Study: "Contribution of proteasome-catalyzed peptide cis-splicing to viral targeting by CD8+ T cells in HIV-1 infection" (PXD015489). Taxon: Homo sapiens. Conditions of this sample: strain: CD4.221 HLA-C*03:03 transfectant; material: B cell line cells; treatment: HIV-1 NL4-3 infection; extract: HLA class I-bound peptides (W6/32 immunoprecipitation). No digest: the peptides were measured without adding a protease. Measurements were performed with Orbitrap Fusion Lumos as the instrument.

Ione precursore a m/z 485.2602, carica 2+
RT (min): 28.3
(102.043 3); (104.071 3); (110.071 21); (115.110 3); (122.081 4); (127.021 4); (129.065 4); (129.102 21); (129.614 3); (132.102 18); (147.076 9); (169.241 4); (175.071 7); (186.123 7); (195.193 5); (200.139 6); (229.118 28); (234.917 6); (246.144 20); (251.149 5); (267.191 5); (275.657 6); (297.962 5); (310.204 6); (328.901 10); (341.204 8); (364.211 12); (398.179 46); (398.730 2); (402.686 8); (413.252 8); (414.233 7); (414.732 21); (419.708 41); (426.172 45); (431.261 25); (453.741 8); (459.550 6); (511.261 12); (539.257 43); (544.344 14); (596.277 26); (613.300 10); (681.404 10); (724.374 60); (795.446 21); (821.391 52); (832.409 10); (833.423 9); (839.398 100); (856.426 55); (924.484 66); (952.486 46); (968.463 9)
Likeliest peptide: SSNHLGKNL
How sure: secure, 99%
Elemental formula: C40H68N14O14; Theoretical neutral mass: 968.5039 Da; Matched intensity: 54%; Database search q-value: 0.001; Protein: Eukaryotic translation initiation factor 3 subunit H (EIF3H, O15372)
Explained peaks: 110.071 (immonium H), 132.102 (y1), 147.076 (a2), 175.071 (b2), 186.123 (GK internal), 229.118 (y2-NH3), 246.144 (y2), 251.149 (HL internal), 341.204 (y6 2+), 398.179 (a4), 413.252 (y4-H2O), 414.233 (y4-NH3), 419.708 (b8 2+), 426.172 (b4), 431.261 (y4), 511.261 (a5), 539.257 (b5), 544.344 (y5), 596.277 (b6), 681.404 (y6), 724.374 (b7), 795.446 (y7), 821.391 (b8-NH3)